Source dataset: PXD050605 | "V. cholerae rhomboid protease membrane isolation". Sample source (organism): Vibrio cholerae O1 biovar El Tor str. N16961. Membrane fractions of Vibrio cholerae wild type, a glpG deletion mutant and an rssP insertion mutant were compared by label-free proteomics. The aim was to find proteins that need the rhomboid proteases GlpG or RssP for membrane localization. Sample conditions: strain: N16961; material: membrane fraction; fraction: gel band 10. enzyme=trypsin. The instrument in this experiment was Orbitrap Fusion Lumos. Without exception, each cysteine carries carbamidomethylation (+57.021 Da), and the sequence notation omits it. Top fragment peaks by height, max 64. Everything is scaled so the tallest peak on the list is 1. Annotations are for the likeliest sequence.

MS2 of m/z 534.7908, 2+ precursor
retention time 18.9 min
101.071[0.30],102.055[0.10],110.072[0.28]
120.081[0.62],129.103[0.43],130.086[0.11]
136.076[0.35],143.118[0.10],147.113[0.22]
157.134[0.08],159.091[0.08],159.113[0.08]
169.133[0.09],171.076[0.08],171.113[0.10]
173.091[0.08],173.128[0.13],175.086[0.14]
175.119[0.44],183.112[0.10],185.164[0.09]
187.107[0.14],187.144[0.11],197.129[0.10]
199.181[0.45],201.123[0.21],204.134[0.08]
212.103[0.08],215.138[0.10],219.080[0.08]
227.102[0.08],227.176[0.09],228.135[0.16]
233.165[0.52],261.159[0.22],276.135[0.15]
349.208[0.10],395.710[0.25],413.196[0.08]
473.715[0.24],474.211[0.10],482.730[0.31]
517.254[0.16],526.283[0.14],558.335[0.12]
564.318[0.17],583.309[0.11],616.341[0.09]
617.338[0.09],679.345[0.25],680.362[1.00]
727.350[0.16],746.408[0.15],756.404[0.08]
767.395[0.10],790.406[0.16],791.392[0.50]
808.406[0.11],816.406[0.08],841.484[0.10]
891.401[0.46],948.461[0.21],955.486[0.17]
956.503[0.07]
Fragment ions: {"y(6)": 680.362, "immonium F": 120.081, "a(2)": 233.165, "y(7)-NH3": 791.392, "y(1)-H2O": 129.103, "immonium Q": 101.071, "y(7)-H2O(2+)": 395.710, "b(2)": 261.159, "y(1)": 147.113, "y(8)": 955.486, "y(7)-H2O": 790.406, "prec-NH3(2+)": 526.283, "y(1)-NH3": 130.086, "y(5)": 583.309, "y(3)": 349.208}
Putative peptide: IFQPSFTTK 0.99
Modified residues: none
Elemental formula: C51H77N11O14
Mass error: +1.8 ppm
Matched intensity: 40%
Bond coverage: 6 of 8
Measured neutral mass: 1067.567 Da
Residues whose order the peaks leave open: S5-F6